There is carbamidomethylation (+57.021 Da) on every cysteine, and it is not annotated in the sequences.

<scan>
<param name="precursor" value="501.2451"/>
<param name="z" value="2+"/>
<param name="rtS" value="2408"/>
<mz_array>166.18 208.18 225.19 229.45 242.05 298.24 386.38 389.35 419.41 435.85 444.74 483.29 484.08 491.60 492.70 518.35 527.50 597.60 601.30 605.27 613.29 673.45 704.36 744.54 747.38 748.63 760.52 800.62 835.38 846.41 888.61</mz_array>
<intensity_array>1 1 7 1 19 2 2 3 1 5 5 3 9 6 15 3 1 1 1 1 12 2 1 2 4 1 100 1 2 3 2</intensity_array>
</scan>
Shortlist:
1. IQFEWAAH (confidence 99%)
PTMs: none
Elemental formula: C48H64N12O12
Cleavages seen: 6 of 7
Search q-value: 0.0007
Termini: one end was not made by the enzyme
Ion assignments: {"760.52": "y6", "242.05": "b2", "613.29": "y5", "484.08": "y4", "225.19": "b2-17", "435.85": "y7-18^2", "444.74": "y7^2", "747.38": "a6", "389.35": "b3", "846.41": "b7", "518.35": "b4", "298.24": "y3", "888.61": "y7", "704.36": "b5"}

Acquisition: organism=Verticillium longisporum. Experimental condition: strain: Vl43; material: culture supernatant (exoproteome); medium: simulated xylem medium; time: 4 days in test medium after 4 days pre-culture. Proteolysis was carried out with trypsin. The measurements used LTQ Orbitrap Velos as the mass spectrometer and CID for fragmentation. Expect fragment mass errors of up to 0.5 m/z.